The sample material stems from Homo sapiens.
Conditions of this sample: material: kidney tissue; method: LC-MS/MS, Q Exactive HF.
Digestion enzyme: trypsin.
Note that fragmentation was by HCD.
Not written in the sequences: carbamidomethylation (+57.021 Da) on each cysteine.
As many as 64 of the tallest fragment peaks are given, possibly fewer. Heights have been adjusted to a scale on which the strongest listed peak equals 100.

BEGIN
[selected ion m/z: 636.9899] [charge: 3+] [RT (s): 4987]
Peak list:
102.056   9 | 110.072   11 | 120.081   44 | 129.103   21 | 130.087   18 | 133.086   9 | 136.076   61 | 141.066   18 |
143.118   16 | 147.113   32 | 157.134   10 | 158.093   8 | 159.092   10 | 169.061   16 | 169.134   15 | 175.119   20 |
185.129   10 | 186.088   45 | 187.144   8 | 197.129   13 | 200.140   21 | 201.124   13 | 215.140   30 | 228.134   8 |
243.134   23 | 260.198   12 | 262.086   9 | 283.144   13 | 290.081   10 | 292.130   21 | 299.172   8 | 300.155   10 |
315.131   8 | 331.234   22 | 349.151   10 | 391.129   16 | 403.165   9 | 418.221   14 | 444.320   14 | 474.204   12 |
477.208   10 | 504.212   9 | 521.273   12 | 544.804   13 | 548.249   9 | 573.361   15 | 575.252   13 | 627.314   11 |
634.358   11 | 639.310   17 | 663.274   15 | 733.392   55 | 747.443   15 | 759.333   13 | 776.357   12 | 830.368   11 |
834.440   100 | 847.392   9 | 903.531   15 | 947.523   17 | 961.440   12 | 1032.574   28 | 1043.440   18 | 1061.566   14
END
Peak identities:
147.113	y1
260.198	y2
331.234	y3
444.320	y4
573.361	y5
733.392	y6
834.440	y7
947.523	y8
1061.566	y9
186.088	b2
349.151	b3
477.208	b4
548.249	b5
663.274	b6
776.357	b7
847.392	b8
961.440	b9
129.103	y1-H2O
130.087	y1-NH3
169.061	b2-NH3
759.333	b7-NH3
830.368	b8-NH3
158.093	a2
157.134	internal LA-CO
185.129	internal LA
187.144	internal IT-CO
197.129	internal IT-H2O
200.140	internal NI-CO
215.140	internal IT
228.134	internal NI
243.134	internal EI
262.086	internal TC
290.081	internal CE
292.130	internal YQ
299.172	internal LAN
300.155	internal ADL
315.131	internal QAD
391.129	internal TCE
403.165	internal CEI
474.204	internal CEIA
504.212	internal ITCE
102.056	Imm-E
136.076	Imm-Y
Proposed sequence: ANYQADLANITCEIAIK via the M+1 peak [highly likely]
Molecular formula: C82H134N22O28S; Bond coverage: 15 of 16; Source protein: Kinesin-like protein KIF21A (KIF21A, Q7Z4S6); Organism: Homo sapiens; Precursor neutral mass: 1907.948 Da (M+1 peak); Residues the ladder does not order: A1-N2